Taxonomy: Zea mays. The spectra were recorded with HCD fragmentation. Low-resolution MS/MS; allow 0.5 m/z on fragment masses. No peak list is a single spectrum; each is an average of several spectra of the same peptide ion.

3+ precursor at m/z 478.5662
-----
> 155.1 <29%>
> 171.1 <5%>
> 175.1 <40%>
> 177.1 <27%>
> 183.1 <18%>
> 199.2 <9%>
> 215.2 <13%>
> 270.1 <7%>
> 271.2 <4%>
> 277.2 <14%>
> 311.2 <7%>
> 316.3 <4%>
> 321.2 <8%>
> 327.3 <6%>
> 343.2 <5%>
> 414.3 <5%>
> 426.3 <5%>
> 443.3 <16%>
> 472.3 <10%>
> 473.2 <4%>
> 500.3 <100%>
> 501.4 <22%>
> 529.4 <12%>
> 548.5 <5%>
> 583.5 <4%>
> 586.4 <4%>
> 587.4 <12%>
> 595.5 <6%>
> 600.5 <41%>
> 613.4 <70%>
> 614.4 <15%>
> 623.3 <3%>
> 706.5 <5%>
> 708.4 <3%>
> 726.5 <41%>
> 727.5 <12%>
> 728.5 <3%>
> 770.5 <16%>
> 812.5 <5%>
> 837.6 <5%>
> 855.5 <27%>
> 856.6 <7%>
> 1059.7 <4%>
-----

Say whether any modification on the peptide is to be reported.
No modifications to list.

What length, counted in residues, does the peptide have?
The peptide is 13 residues long.

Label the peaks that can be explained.
y1 at 175.1 | y3 at 443.3 | y4 at 500.3 | y5 at 613.4 | y6 at 726.5 | y7 at 855.5 | y9 at 1059.7 | b7 at 708.4 | y3-NH3 at 426.3 | y7-H2O at 837.6 | b2-H2O at 183.1 | b3-H2O at 270.1 | b5-H2O at 414.3 | y4 13C at 501.4 | y5 13C at 614.4 | y6 13C at 727.5 | y7 13C at 856.6

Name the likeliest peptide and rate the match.
EASSGFELLGMHR
How sure: near certain, 99%